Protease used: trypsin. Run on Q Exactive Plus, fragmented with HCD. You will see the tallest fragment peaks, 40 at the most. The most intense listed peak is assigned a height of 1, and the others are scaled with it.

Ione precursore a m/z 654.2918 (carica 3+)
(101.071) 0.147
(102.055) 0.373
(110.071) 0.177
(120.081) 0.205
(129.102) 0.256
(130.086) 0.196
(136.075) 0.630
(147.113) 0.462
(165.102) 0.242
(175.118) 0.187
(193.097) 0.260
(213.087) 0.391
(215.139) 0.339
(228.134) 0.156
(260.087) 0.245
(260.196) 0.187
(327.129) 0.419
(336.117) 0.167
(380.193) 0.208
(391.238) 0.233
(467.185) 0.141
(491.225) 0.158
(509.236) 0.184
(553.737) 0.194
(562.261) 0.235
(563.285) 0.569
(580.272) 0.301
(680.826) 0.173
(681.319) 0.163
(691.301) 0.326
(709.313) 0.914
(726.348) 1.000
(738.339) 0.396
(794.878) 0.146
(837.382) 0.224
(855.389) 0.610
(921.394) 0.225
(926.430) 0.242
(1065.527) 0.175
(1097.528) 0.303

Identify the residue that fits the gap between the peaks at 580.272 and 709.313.
They sit 129.041 apart, and that matches glutamate (E) (residue mass 129.043).

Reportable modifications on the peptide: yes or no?
None to report.

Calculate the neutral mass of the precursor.
Using (m/z − 1.00728) × 3, the mass is 1959.854 Da.

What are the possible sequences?
ELHEAEPDNAEYGDMLK
Estimated probability: 99%

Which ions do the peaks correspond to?
a1 at 102.055, immonium H at 110.071, y1-H2O at 129.102, y1-NH3 at 130.086, immonium Y at 136.075, y1 at 147.113, internal PD at 213.087, a2 at 215.139, y2 at 260.196, internal PDN at 327.129, internal YGD at 336.117, b3 at 380.193, y3 at 391.238, internal HEAE at 467.185, b4-H2O at 491.225, b4 at 509.236, b10++ at 553.737, b5-H2O at 562.261, y5 at 563.285, b5 at 580.272, a6 at 681.319, y12++ at 691.301, b6 at 709.313, y6 at 726.348, y7-H2O at 837.382, y7 at 855.389, b8 at 921.394, y8 at 926.430